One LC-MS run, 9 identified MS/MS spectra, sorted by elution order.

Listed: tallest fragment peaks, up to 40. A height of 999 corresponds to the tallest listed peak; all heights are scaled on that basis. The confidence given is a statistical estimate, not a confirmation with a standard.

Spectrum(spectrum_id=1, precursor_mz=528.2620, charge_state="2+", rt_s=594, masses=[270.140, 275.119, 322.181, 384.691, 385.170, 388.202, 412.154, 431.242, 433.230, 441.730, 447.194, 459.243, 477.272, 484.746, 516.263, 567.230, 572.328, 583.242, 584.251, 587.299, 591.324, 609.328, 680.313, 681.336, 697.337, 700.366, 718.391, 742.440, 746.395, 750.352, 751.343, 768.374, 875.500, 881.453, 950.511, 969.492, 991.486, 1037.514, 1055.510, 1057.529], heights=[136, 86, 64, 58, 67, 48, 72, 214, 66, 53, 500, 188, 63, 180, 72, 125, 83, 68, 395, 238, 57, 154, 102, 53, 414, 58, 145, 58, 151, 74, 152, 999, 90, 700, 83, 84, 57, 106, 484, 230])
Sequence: SSIALHHQY (near certain)
Error: -9.6 ppm
Intensity explained: 74%
Residues the ladder does not order: Q8-Y9
What each peak is:
- 768.374: y6
- 881.453: y7
- 447.194: y3
- 1055.510: p
- 697.337: y5
- 584.251: y4
- 459.243: internal-ALHH
- 484.746: y8^2
- 609.328: b6
- 751.343: y6-17
- 746.395: b7
- 718.391: a7
- 270.140: b3-18
- 567.230: y4-17
- 680.313: y5-17
- 275.119: internal-HH
- 516.263: internal-LHHQ
- 322.181: internal-ALH
- 384.691: y6^2
- 591.324: b6-18
- 388.202: internal-LHH

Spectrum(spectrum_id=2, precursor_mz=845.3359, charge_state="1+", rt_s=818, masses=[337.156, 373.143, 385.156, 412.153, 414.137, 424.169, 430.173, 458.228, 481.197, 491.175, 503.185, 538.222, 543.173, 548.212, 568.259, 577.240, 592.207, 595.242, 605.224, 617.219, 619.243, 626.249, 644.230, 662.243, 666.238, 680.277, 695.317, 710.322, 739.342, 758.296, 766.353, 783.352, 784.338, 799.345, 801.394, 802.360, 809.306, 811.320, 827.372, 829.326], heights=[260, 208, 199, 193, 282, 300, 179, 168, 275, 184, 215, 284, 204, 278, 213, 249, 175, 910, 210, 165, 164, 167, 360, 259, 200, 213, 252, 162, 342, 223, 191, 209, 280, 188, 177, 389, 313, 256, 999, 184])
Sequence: SYGGGSGGGF (very likely); or SYGGGFGGGS (long shot)
More than one sequence is compatible with the scan.
Error: -7.7 ppm
Intensity explained: 34%
Source protein: Keratin, type I cytoskeletal 9 (KRT9, P35527)
Organism: Homo sapiens
Residues the ladder does not order: none
What each peak is for the first candidate:
- 595.242: y8
- 424.169: y5
- 538.222: y7
- 548.212: b7-18
- 481.197: y6
- 337.156: y4
- 662.243: b9-18
- 577.240: y8-18
- 758.296: y9
- 680.277: b9
- 605.224: b8-18
- 491.175: b6-18

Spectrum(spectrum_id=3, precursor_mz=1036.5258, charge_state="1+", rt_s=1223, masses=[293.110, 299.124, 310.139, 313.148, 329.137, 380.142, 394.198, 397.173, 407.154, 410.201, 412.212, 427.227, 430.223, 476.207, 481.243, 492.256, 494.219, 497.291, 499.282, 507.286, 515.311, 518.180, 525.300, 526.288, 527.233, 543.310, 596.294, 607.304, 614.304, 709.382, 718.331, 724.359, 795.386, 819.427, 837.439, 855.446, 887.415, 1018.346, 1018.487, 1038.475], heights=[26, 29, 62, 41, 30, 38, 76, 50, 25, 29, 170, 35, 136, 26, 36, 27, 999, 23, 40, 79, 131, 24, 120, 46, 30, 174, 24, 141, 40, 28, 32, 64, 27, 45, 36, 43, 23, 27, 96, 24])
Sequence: IQSTIPSQY (near certain)
Error: -5.0 ppm
Intensity explained: 74%
Source protein: Ceramide synthase 2 (CERS2, Q96G23)
Organism: Homo sapiens
Residues the ladder does not order: I1-Q2, S3-T4
What each peak is:
- 494.219: y4
- 543.310: b5
- 412.212: b4-18
- 607.304: y5
- 430.223: b4
- 515.311: a5
- 525.300: b5-18
- 1018.487: p-18
- 310.139: y2
- 397.173: y3
- 526.288: b5-17
- 855.446: b8
- 313.148: internal-PSQ
- 837.439: b8-18
- 709.382: b7-18
- 795.386: y7
- 476.207: y4-18

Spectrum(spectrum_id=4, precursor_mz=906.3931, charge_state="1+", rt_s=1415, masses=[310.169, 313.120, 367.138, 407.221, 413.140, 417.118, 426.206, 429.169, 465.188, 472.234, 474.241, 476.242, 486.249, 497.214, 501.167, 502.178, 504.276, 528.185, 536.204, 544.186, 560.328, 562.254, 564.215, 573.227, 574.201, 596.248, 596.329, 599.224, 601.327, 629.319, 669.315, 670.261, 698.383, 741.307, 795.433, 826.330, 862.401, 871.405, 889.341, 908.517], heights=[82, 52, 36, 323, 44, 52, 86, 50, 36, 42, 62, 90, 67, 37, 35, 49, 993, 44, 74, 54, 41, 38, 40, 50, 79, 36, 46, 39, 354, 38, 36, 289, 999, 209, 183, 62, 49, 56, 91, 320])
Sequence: GEEDPAAAF (very likely)
Error: +10.1 ppm
Intensity explained: 14%
Source protein: Clathrin light chain A (CLTA, P09496)
Organism: Homo sapiens
Residues the ladder does not order: G1-D4
What each peak is:
- 670.261: b7
- 741.307: b8
- 889.341: p-17
- 476.242: y5
- 528.185: b5
- 599.224: b6

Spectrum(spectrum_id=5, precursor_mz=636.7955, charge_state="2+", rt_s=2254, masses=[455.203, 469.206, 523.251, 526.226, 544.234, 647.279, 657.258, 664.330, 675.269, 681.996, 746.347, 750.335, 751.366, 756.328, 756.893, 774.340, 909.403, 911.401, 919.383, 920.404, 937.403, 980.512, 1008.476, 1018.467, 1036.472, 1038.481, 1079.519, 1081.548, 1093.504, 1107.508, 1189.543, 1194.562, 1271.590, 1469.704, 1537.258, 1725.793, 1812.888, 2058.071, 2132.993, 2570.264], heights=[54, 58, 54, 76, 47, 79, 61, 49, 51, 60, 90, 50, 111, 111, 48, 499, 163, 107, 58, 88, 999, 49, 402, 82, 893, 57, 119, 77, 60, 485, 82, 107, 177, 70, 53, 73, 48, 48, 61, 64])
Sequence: EEERMVYVAF (near certain)
Error: -7.2 ppm
Intensity explained: 71%
Source protein: Phospholipid transfer protein (PLTP, P55058)
Organism: Homo sapiens
Residues the ladder does not order: E1-R4
What each peak is:
- 937.403: b7
- 1036.472: b8
- 774.340: b6
- 1107.508: b9
- 1008.476: a8
- 909.403: a7
- 1079.519: a9
- 756.328: b6-18
- 746.347: a6
- 1018.467: b8-18
- 647.279: a5
- 526.226: b4-18
- 657.258: b5-18
- 469.206: b7^2
- 675.269: b5
- 544.234: b4

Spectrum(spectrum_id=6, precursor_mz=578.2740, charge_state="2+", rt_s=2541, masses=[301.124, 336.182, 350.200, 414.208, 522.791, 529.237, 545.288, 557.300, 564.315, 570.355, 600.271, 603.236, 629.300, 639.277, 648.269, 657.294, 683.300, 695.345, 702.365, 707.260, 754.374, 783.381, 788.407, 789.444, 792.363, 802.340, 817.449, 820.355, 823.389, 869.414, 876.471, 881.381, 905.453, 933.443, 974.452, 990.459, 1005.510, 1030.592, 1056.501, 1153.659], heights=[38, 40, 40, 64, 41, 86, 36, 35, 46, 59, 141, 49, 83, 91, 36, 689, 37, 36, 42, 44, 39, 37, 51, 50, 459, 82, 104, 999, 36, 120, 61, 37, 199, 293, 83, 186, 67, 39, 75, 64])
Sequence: HYIDAGYLGF (near certain)
Error: -5.4 ppm
Intensity explained: 71%
Source protein: General transcription factor 3C polypeptide 2 (GTF3C2, Q8WUA4)
Organism: Homo sapiens
Residues the ladder does not order: H1-Y2
What each peak is:
- 820.355: b7
- 657.294: b6
- 792.363: a7
- 933.443: b8
- 905.453: a8
- 990.459: b9
- 600.271: b5
- 639.277: b6-18
- 529.237: b4
- 629.300: a6
- 802.340: b7-18
- 414.208: b3
- 301.124: b2

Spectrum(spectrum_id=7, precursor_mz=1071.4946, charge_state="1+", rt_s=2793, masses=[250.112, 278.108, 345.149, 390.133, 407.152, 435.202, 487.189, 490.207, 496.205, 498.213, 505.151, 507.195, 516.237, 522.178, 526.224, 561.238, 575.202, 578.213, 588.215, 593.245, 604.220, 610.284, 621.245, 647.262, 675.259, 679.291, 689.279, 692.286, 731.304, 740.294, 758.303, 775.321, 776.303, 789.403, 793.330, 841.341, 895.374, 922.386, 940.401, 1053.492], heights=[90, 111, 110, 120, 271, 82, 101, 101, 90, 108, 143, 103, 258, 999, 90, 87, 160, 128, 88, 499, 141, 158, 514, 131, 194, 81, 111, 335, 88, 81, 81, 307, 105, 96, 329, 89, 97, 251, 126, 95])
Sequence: NYEDVATFL (near certain)
Error: -4.4 ppm
Intensity explained: 62%
Source protein: U5 small nuclear ribonucleoprotein 200 kDa helicase (SNRNP200, O75643)
Organism: Homo sapiens
Residues the ladder does not order: N1-Y2
What each peak is:
- 522.178: b4
- 621.245: b5
- 593.245: a5
- 692.286: b6
- 793.330: b7
- 775.321: b7-18
- 407.152: b3
- 922.386: b8-18
- 675.259: b6-17
- 505.151: b4-17
- 604.220: b5-17
- 940.401: b8
- 278.108: b2
- 776.303: b7-17
- 250.112: a2

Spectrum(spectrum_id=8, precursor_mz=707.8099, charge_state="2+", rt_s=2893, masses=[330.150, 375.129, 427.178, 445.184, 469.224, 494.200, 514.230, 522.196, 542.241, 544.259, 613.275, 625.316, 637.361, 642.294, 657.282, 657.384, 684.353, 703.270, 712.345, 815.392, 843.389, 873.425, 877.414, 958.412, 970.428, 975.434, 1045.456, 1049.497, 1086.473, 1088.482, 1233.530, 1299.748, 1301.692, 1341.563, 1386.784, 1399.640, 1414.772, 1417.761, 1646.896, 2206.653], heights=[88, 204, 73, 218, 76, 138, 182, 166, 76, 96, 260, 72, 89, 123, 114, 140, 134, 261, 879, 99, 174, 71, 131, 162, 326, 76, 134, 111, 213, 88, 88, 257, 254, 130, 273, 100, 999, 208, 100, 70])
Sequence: SELDPAVMDQFY (near certain)
Error: -4.9 ppm
Intensity explained: 49%
Source protein: S-adenosylmethionine decarboxylase proenzyme (AMD1, P17707)
Organism: Homo sapiens
Residues the ladder does not order: S1-D4
What each peak is:
- 712.345: b7
- 970.428: y8
- 703.270: y5
- 613.275: b6
- 445.184: b4
- 1086.473: b10
- 375.129: internal-MDQ
- 514.230: internal-PAVMD
- 843.389: b8
- 522.196: internal-MDQF
- 958.412: b9
- 684.353: a7
- 642.294: internal-PAVMDQ
- 815.392: a8
- 1233.530: b11
- 542.241: b5
- 427.178: b4-18

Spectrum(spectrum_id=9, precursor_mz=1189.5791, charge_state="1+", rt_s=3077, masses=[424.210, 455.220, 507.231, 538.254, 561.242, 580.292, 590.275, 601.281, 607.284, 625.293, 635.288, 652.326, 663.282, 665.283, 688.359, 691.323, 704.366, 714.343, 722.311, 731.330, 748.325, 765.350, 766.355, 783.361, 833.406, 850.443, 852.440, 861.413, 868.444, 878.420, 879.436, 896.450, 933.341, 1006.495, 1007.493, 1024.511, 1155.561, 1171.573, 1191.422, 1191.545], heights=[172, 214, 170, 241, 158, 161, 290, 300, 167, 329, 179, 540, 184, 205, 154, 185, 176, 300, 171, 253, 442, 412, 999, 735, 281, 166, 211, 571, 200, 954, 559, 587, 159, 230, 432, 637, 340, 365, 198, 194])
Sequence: FYINSGTLQF (near certain)
Error: -8.2 ppm
Intensity explained: 64%
Source protein: Ubinuclein-1 (UBN1, Q9NPG3)
Organism: Homo sapiens
Residues the ladder does not order: F1-Y2, G6-T7
What each peak is:
- 766.355: y7
- 878.420: b8-18
- 783.361: b7
- 1024.511: b9
- 896.450: b8
- 861.413: y8-18
- 879.436: y8
- 652.326: y6
- 1007.493: b9-17
- 765.350: b7-18
- 1171.573: p-18
- 625.293: b5
- 538.254: b4
- 1006.495: b9-18
- 665.283: b6-17
- 868.444: a8
- 635.288: y6-17
- 424.210: b3
- 607.284: b5-18

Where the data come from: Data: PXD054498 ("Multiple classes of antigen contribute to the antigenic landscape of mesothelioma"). Species of origin: Homo sapiens. The sample: material: pleural effusion cells; clinical group: epithelioid malignant pleural mesothelioma; extract: HLA class I peptides (W6/32 immunoprecipitation). No enzymatic digestion preceded the measurement of these peptides. The instrument was Bruker Daltonics timsTOF series.